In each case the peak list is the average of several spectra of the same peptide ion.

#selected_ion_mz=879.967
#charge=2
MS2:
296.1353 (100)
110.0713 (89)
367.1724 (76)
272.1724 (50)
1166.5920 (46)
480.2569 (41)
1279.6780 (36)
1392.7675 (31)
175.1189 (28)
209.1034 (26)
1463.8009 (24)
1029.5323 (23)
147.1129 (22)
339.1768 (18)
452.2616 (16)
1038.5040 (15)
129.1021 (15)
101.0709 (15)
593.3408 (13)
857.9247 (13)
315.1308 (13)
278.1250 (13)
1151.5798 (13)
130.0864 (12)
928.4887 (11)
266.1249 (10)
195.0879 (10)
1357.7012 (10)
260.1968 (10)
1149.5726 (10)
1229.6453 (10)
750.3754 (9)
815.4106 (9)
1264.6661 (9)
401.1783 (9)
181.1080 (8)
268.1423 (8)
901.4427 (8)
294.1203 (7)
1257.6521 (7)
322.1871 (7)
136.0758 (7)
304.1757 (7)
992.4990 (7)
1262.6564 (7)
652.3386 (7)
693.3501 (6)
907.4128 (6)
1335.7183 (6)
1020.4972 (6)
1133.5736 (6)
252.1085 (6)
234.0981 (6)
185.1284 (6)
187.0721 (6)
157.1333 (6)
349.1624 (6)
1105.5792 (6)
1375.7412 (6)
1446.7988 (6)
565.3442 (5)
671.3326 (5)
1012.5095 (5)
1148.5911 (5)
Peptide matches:
1) TGHALLHTLYQQNLK, carrying a sodium ion in place of a proton (+21.982 Da) at an undetermined site - 99%
Protein: Succinate dehydrogenase flavoprotein subunit (sdhA, P0AC41) | Protein's organism: Escherichia coli
Ion assignments: 101.0709 (Q immonium) | 110.0713 (H immonium) | 136.0758 (Y immonium) | 157.1333 (internal AL-CO) | 181.1080 (internal HA-CO) | 185.1284 (internal AL) | 195.0879 (internal GH) | 209.1034 (internal HA) | 266.1249 (internal GHA) | 268.1423 (a3) | 278.1250 (b3-H2O) | 296.1353 (b3) | 322.1871 (internal HAL) | 339.1768 (a4) | 349.1624 (b4-H2O) | 367.1724 (b4) | 452.2616 (a5) | 480.2569 (b5) | 565.3442 (a6) | 593.3408 (b6) | 652.3386 (y5) | 815.4106 (y6) | 928.4887 (y7) | 1012.5095 (y8-NH3) | 1029.5323 (y8) | 1148.5911 (y9-H2O) | 1149.5726 (y9-NH3) | 1166.5920 (y9) | 1262.6564 (y10-NH3) | 1279.6780 (y10) | 1375.7412 (y11-NH3) | 1392.7675 (y11) | 1463.8009 (y12)

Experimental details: Organism: Escherichia coli. How were the ions fragmented? By HCD.